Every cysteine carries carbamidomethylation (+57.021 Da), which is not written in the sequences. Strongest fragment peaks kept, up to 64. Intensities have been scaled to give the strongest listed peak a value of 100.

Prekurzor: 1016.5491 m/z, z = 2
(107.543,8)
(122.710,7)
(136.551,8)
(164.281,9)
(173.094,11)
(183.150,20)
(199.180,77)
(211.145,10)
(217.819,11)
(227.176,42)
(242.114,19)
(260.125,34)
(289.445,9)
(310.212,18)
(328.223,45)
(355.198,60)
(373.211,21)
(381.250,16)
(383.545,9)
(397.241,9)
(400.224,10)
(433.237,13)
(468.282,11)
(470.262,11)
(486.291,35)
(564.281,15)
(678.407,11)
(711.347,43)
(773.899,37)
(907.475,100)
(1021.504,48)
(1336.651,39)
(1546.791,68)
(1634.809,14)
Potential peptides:
- IITASPISDLNPVFMASGAK - probable, 90%
Formula: C91H150N22O28S
Theoretical neutral mass: 2031.0711 Da
Backbone bonds with an ion: 9 of 19
Protein match: Xanthine dehydrogenase/oxidase (XDH, P47989)
Location: 352-371
Taxon: Homo sapiens
Observed mass: 2031.084 Da
Fragment matches:
mz,ion
173.094,TA internal
183.150,PI-CO internal
199.180,a2
211.145,PI internal
227.176,b2
242.114,TAS-H2O internal
260.125,TAS internal
310.212,b3-H2O
328.223,b3
373.211,ITAS internal
381.250,b4-H2O
433.237,y5
468.282,b5-H2O
486.291,b5
564.281,y6
711.347,y7
773.899,y15++
907.475,y9
1021.504,y10
1336.651,y13
1546.791,y15

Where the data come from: The sample was obtained from Homo sapiens. The sample: method: Q Exactive, LC-MS/MS. Fragmentation was done with HCD.